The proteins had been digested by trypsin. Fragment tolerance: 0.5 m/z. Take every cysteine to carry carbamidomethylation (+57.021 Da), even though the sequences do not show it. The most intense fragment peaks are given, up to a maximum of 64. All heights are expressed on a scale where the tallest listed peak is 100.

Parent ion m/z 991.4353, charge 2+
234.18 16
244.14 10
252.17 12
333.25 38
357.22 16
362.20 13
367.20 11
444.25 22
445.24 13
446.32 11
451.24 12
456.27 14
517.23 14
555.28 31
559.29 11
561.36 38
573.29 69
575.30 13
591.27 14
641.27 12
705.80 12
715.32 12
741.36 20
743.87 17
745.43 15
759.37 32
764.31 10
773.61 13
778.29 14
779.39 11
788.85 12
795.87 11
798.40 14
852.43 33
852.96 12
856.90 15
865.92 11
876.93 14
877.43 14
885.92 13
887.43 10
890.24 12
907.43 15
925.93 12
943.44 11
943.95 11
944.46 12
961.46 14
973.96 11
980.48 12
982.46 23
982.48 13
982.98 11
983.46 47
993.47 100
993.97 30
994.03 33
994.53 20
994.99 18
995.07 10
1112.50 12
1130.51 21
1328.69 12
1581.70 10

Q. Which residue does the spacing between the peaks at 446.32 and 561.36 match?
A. Measured gap 115.04 versus residue mass 115.03: a match to aspartate (D).

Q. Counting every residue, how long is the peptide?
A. 17 amino acid residues.

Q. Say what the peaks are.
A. 573.29 is b6, 333.25 is y3, 561.36 is y5, 852.43 is y7, 759.37 is b7, 555.28 is b6-18, 982.46 is precursor-18(2+), 444.25 is b5, 1130.51 is b10, 741.36 is b7-18, 357.22 is b4, 234.18 is y2, 907.43 is y15(2+), 856.90 is y14(2+), 252.17 is b3-18, 980.48 is y8, 1112.50 is b10-18, 446.32 is y4, 887.43 is b8

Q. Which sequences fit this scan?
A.
1. PATSSEWQDQMCDIVSK [confident, 99%]